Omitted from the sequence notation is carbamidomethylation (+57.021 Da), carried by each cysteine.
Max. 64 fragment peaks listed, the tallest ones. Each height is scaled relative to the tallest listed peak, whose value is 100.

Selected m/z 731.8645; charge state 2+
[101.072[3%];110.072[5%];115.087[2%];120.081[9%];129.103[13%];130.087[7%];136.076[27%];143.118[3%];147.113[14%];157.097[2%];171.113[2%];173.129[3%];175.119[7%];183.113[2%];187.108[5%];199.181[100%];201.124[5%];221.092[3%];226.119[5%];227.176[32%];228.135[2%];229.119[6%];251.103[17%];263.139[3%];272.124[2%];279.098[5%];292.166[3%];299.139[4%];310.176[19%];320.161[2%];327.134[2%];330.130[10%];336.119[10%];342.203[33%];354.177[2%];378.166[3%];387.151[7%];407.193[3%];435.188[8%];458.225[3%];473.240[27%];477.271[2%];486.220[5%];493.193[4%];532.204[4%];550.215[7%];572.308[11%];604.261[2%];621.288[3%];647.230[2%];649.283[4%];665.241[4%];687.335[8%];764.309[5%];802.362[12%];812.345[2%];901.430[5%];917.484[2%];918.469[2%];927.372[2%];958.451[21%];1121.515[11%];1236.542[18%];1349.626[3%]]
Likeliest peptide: LLN[+0.9840]YGVDDVYYK (prob. 99%)
Modified residues: deamidation on N3 | Formula: C69H99N13O22 | Cleavages seen: 11 of 11 | From protein: Protein ZPS1 (ZPS1, Q12512) | Species: Saccharomyces cerevisiae | Measured neutral mass: 1461.714 Da
Fragment ions:
- 199.181: a2
- 342.203: b3
- 227.176: b2
- 473.240: y3
- 136.076: immonium Y
- 958.451: y8
- 310.176: y2
- 1236.542: y10
- 251.103: int N[+0.9840]Y-CO
- 147.113: y1
- 129.103: y1-H2O
- 802.362: y6
- 572.308: y4
- 1121.515: y9
- 336.119: int N[+0.9840]YG
- 330.130: int VDD
- 435.188: int N[+0.9840]YGV
- 687.335: y5
- 130.087: y1-NH3
- 387.151: int GVDD
- 229.119: int LN[+0.9840]
- 279.098: int N[+0.9840]Y
- 901.430: y7
- 201.124: int LN[+0.9840]-CO
- 299.139: int YY-CO
- 493.193: int DDVY
- 378.166: int DVY
- 221.092: int YG
- 292.166: y2-H2O
- 263.139: int VY
- 1349.626: y11
- 320.161: int YGV
- 272.124: int GVD
- 157.097: int GV
- 327.134: int YY

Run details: Sample details: material: painting ground layer (canvas). Enzymatic digestion was performed using trypsin. Tandem mass spectra were obtained on Q Exactive HF by means of HCD fragmentation.